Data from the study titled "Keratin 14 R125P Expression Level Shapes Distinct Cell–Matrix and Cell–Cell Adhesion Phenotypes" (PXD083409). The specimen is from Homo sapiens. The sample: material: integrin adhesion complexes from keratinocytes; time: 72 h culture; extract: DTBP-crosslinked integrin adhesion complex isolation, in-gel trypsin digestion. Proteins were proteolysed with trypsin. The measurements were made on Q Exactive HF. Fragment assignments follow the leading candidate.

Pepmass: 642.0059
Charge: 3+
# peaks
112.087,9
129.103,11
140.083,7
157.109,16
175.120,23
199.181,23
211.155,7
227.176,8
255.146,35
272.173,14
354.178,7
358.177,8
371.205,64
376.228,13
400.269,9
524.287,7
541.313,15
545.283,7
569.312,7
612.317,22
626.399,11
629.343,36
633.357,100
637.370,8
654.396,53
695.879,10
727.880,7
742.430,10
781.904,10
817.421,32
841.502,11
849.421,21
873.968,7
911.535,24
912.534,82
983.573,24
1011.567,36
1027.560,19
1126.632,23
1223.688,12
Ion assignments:
m/z 112.087: imm(R-NH3)
m/z 157.109: y(1)-H2O+
m/z 175.120: y(1)+
m/z 199.181: a(2)+
m/z 227.176: b(2)+
m/z 695.879: y(11)-CH4SO++
m/z 727.880: y(11)++
m/z 817.421: y(14)-CH4SO++
m/z 849.421: y(14)++
Likeliest peptide: ILAGDKNYITM(+15.99)DELRR
ID confidence: uncertain, 60%
Measured neutral mass: 1922.996 Da